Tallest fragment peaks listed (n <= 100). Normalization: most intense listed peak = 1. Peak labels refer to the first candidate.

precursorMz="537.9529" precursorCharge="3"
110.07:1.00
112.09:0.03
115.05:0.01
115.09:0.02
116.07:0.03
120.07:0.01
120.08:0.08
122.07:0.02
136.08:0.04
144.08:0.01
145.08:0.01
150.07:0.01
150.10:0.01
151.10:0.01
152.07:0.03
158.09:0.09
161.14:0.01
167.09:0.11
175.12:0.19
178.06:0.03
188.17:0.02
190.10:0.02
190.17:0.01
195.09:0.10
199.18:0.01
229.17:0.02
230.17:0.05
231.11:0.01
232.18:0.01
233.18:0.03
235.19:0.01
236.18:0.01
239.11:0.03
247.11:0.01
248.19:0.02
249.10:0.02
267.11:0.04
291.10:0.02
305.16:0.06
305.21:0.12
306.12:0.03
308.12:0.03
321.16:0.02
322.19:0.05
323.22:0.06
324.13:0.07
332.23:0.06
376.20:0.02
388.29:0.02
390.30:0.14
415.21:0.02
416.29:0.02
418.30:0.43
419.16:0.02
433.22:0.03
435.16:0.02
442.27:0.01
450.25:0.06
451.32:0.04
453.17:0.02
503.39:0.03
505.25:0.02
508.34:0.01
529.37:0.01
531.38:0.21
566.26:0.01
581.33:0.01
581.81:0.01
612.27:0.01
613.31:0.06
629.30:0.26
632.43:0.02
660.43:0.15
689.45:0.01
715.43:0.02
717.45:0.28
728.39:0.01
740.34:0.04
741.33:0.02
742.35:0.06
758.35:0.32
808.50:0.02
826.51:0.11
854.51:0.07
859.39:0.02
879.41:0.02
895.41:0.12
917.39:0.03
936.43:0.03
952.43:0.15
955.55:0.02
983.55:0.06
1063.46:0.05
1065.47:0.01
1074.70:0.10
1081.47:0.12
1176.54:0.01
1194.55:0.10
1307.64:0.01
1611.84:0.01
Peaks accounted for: no ion series assigned
Best candidate: unassigned

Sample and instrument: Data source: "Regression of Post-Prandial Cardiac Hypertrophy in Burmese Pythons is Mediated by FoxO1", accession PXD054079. The sample was obtained from Python bivittatus. Enzyme: trypsin. Instrument for these spectra: Q Exactive HF-X. Fragment m/z values are singly charged equivalents where a charge could be assigned, and as recorded otherwise.